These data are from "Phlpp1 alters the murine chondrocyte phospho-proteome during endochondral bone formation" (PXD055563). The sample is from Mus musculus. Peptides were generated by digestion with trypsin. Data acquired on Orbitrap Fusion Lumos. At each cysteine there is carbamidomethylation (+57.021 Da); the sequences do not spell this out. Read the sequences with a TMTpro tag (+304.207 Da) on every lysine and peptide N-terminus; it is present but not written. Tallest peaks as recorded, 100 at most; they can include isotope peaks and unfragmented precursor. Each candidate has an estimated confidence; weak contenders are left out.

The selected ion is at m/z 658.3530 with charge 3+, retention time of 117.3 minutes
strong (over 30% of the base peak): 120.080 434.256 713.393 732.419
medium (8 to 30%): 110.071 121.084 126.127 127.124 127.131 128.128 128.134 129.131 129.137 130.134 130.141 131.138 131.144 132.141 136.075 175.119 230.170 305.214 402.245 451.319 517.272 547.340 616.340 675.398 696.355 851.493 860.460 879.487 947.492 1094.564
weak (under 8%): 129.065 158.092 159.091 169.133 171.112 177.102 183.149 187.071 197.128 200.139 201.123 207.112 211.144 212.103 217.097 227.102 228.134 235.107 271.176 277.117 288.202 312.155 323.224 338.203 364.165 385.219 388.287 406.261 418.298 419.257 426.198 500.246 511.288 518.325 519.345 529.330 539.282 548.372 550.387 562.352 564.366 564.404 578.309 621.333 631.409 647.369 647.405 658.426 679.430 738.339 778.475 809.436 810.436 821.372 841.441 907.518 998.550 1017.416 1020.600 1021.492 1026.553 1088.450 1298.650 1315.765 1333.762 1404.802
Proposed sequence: EIQGFFSFPVDNLR - confident, 99%
Monoisotopic mass: 1972.0379 Da; Precursor error: -0.4 ppm; Intensity explained: 79%; Backbone bonds with an ion: 13 of 13; From protein: Phosphoribosyl pyrophosphate synthase-associated protein 1 (Prpsap1, Q9D0M1); Residues: 139-152; Neutral mass: 1972.037 Da
Explained peaks:
120.080 → imm F
121.084 → imm F iso1
126.127 → reporter
127.124 → reporter
127.131 → reporter
128.128 → reporter
128.134 → reporter
129.131 → reporter
129.137 → reporter
130.134 → reporter
130.141 → reporter
131.138 → reporter
131.144 → reporter
132.141 → reporter
158.092 → y1-NH3
169.133 → PV-CO internal
175.119 → y1
197.128 → PV internal
200.139 → NL-CO internal
207.112 → FS-CO internal
217.097 → FS-H2O internal
228.134 → NL internal
235.107 → FS internal
271.176 → y2-NH3
288.202 → y2
305.214 → intact tag
312.155 → PVD internal
385.219 → y3-NH3
402.245 → y3
406.261 → a1
426.198 → PVDN internal
434.256 → b1
500.246 → y4-NH3
517.272 → y4
519.345 → a2
529.330 → b2-H2O
539.282 → PVDNL internal
547.340 → b2
616.340 → y5
647.405 → a3
675.398 → b3
713.393 → y6
732.419 → b4
851.493 → a5
860.460 → y7
879.487 → b5
947.492 → y8
1026.553 → b6
1094.564 → y9
1298.650 → y11